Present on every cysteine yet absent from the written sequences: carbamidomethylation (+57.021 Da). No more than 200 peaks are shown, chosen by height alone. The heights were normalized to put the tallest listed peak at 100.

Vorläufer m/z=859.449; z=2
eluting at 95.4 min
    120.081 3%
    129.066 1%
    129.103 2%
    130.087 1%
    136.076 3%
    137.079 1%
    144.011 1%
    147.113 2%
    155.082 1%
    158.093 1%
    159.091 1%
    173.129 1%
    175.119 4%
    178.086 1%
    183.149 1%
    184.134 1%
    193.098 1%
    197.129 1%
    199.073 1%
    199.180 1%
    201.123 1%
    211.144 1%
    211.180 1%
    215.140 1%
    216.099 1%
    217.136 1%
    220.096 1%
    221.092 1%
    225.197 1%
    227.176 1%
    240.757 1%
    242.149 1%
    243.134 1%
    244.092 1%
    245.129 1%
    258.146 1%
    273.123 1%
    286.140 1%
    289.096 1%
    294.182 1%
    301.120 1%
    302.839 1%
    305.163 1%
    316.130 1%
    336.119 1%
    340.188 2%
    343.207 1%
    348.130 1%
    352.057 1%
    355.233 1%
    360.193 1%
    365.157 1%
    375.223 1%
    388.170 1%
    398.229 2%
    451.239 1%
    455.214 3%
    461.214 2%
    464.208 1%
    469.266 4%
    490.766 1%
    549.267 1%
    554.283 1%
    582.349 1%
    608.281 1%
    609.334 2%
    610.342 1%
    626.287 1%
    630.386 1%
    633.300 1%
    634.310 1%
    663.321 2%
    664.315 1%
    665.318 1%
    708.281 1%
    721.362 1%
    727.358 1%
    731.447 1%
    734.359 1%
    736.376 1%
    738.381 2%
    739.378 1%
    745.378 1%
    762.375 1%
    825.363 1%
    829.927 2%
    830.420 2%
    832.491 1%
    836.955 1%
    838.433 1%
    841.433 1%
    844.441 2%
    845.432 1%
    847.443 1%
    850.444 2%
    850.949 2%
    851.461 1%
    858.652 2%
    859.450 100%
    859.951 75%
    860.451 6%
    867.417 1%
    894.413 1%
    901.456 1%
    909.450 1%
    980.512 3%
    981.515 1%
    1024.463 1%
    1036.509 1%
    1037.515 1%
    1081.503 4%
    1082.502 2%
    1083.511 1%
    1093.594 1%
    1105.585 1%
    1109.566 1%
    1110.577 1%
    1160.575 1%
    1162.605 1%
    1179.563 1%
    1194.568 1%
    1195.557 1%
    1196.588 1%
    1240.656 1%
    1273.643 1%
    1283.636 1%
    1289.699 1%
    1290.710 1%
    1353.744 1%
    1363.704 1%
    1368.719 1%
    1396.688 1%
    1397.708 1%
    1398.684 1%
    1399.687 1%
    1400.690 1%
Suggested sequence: RGELFLLEESSIFR + a sodium ion in place of a proton (+21.982 Da) (site open) - 0.90
Protein match: Rho guanine nucleotide exchange factor 16 (Arhgef16, Q3U5C8); Position in protein: 509-522
Peak identities:
859.45: precursor++
859.95: precursor++ 13C
860.45: precursor++ 13C2
175.12: y(1)
980.51: b(8)
120.08: Imm-F
738.38: b(6)
850.95: precursor-H2O++ 13C
850.44: precursor-H2O++
609.33: y(5)
461.21: b(4)-NH3
851.46: b(7)
305.16: y(2)-NH3
867.42: y(7)
365.16: b(3)
1240.66: y(10)
348.13: b(3)-NH3
1396.69: b(12)
1109.57: b(9)
608.28: b(5)-NH3
981.52: b(8) 13C
1353.74: y(11)
721.36: b(6)-NH3
1093.59: y(9)
1368.72: a(12)
1283.64: b(11)
1110.58: b(9) 13C
1196.59: b(10)
490.77: b(8)++
739.38: b(6) 13C
1179.56: b(10)-NH3
633.30: b(11)-H2O++
158.09: y(1)-NH3
610.34: y(5) 13C

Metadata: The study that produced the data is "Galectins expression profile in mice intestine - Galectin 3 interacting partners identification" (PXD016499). Sample organism: Mus musculus. The sample was digested using trypsin. Method used for fragmentation: HCD.